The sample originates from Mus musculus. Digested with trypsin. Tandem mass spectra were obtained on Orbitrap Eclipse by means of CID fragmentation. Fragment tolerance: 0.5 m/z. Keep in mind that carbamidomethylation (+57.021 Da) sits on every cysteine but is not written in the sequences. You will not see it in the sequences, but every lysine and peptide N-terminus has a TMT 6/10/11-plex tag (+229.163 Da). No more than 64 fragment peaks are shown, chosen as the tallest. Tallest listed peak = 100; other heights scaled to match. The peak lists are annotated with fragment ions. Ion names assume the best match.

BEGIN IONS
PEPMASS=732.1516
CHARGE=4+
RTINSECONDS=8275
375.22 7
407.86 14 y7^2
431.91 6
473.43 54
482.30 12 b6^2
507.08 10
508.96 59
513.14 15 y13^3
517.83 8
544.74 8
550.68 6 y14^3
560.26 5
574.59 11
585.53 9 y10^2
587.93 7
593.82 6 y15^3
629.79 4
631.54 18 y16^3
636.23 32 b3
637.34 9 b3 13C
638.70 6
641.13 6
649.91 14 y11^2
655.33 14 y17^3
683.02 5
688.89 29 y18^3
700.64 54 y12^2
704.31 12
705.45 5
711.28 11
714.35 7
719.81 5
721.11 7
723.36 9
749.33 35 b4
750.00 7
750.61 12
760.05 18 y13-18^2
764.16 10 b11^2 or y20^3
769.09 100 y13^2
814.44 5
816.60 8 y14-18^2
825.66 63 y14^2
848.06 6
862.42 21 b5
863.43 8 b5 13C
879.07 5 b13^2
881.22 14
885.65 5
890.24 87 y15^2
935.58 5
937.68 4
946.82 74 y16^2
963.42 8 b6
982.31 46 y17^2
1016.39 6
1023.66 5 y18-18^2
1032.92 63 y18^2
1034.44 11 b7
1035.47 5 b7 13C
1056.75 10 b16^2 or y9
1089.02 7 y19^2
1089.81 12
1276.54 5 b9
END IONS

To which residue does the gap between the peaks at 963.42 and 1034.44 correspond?
They sit 71.02 apart, and that matches alanine (A) (residue mass 71.04).

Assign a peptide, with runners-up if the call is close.
DQYLLTALELHTELLESGRELPR
Confidence in the match: almost certain, 99%
Runners-up: none